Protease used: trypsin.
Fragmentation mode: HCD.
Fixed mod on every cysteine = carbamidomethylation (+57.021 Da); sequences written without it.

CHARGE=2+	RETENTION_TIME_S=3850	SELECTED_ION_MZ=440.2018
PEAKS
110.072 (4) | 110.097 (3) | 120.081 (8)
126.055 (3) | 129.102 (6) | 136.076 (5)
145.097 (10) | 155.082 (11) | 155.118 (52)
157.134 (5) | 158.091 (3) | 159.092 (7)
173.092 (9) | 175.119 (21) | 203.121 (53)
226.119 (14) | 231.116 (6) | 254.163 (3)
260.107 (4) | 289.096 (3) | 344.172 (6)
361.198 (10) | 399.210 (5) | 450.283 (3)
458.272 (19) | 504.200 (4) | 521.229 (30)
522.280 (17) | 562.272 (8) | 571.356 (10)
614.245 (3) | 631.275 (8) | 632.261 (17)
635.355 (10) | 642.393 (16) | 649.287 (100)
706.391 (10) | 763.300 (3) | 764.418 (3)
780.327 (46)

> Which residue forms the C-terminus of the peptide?
That is arginine (R).

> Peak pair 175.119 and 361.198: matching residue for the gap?
Difference 186.079, in line with tryptophan (W) (residue mass 186.079).

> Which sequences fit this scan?
VMQCWR
Match confidence: 0.99
Alternatives: none found

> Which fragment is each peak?
158.09 y1-17, 159.09 imm W, 175.12 y1, 203.12 a2, 231.12 b2, 260.11 MQ internal, 289.10 QC internal, 344.17 y2-17, 361.20 y2, 504.20 y3-17, 521.23 y3, 631.28 y4-18, 632.26 y4-17, 649.29 y4, 763.30 y5-17, 780.33 y5

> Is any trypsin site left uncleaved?
There are none.

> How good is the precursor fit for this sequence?
m/z (calc) = 440.2018; error = -0.1 ppm.

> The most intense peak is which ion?
That peak, m/z 649.287, is y4: the last 4 residues (QCWR), charge 1+.